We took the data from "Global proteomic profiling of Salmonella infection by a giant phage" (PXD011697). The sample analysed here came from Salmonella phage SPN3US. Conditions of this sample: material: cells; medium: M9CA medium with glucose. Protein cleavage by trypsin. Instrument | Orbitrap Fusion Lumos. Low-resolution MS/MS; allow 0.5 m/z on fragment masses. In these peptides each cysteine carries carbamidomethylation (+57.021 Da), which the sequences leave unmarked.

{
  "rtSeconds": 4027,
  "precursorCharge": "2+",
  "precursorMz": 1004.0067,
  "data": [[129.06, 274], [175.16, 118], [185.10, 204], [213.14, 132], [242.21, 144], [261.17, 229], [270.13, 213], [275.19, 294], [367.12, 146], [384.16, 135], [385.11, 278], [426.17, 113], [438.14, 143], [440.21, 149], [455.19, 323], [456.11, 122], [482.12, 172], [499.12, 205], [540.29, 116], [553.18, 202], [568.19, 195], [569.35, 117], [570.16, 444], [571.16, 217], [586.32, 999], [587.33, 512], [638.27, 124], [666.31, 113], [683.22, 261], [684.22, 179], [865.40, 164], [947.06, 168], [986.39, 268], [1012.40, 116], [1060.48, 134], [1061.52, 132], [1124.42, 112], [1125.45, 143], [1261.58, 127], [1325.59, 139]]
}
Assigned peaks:
y5+ 586.32
y5+ 13C 587.33
b6+ 570.16
y2+ 275.19
b4+ 385.11
y1-H2O+ 129.06
b7+ 683.22
b6+ 13C 571.16
b3+ 270.13
b5+ 499.12
a2+ 185.10
b6-NH3+ 553.18
b5-NH3+ 482.12
b9-H2O+ 865.40
b4-H2O+ 367.12
b11-H2O+ 1125.45
b2+ 213.14
b7-NH3+ 666.31
y9+ 1124.42
Putative peptide: DPGDNALTVIM(+15.99)YDPTIKK
Confidence in the match: 0.99
Modifications: oxidation on M11 | Calculated monoisotopic mass: 2006.0030 Da | Mass error: -2.1 ppm | Bond coverage: 9 of 17 | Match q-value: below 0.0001